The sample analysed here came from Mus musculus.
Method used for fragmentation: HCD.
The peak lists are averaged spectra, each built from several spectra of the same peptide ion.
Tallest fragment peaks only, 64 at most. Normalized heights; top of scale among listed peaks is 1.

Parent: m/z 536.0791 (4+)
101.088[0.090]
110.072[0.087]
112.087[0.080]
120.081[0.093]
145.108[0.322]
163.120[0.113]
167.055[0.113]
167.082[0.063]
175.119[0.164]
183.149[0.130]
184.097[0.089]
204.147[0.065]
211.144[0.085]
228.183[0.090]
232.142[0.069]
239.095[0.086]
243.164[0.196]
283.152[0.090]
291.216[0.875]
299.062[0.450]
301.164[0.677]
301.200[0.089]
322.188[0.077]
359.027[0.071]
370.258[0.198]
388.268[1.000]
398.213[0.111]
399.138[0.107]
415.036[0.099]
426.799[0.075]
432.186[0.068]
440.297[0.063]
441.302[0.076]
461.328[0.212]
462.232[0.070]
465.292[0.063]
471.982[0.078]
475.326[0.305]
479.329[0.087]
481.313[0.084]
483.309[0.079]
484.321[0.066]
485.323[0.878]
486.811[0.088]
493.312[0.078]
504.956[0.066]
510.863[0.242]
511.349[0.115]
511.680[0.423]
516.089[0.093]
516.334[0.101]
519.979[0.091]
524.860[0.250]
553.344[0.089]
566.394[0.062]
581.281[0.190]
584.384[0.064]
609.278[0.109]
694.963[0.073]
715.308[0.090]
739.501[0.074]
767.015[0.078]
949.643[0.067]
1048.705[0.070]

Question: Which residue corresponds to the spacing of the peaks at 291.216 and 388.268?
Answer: The peaks are 97.052 apart, matching proline (P) with residue mass 97.053.

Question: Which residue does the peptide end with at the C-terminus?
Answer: Lysine (K).

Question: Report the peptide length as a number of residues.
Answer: Length: 14 residues.

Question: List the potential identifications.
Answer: [iTRAQ4plex]-SS[Phospho]PLPPK[iTRAQ4plex]K[iTRAQ4plex]PLVPPK[iTRAQ4plex]
Assignment confidence: 95%
Lower-ranked matches: -

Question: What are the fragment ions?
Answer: 291.216 is y1 | 388.268 is y2 | 485.323 is y3 | 243.164 is y3++ | 584.384 is y4 | 479.329 is y9+++ | 767.015 is y10++ | 511.680 is y10+++ | 232.142 is b1 | 399.138 is b2 | 609.278 is b4 | 519.979 is b10+++ | 370.258 is y2-H2O | 301.164 is b2-H3PO4 | 398.213 is b3-H3PO4 | 204.147 is a1 | 581.281 is a4 | 183.149 is int(PL-CO) | 211.144 is int(PL) | 739.501 is int(PPK[iTRAQ4plex]K[iTRAQ4plex]) | 949.643 is int(PLPPK[iTRAQ4plex]K[iTRAQ4plex]) | 145.108 is cleaved tag

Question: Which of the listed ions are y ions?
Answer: y1, y2, y3, y4, y9 and y10.

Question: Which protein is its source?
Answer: Amyloid beta A4 precursor protein-binding family B member 1-interacting protein (Apbb1ip, Q8R5A3), residues 623 to 636.

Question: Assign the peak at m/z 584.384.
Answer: The ion y4 accounts for m/z 584.384: the last 4 residues (VPPK), charge 1+.